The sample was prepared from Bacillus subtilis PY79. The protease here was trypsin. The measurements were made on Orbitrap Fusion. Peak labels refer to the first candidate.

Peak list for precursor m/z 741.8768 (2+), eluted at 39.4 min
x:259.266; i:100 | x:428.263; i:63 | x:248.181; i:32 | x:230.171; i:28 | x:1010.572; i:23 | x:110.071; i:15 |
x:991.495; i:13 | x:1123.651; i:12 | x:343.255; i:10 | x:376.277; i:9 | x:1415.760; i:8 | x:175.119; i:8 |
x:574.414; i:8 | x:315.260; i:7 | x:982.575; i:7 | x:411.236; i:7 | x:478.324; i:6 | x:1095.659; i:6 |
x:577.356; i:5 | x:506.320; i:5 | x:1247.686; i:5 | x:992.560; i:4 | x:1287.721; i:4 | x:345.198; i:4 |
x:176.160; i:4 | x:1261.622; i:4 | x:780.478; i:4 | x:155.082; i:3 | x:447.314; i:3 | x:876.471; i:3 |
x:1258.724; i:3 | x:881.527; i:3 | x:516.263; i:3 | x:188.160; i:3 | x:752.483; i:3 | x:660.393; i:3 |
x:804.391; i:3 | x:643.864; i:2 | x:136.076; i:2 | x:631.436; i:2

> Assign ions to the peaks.
y1 +R: 175.12
y4 +PGV: 428.26
b1 +(tmt)-L: 343.26
b2 +Y: 506.32
b3 +A: 577.36
y4-17: 411.24
b4-64: 660.39
b6-64: 876.47
b7-64: 991.50
a1: 315.26
a2: 478.32
immonium Y: 136.08
cleaved tag: 230.17

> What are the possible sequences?
(tmt)-LYAM(ox)TDDPGVR
Certainty: 99%

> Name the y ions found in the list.
y1 and y4.

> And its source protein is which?
Uncharacterized protein YjqC (yjqC, O34423), residues 160 to 170.

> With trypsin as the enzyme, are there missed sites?
None present.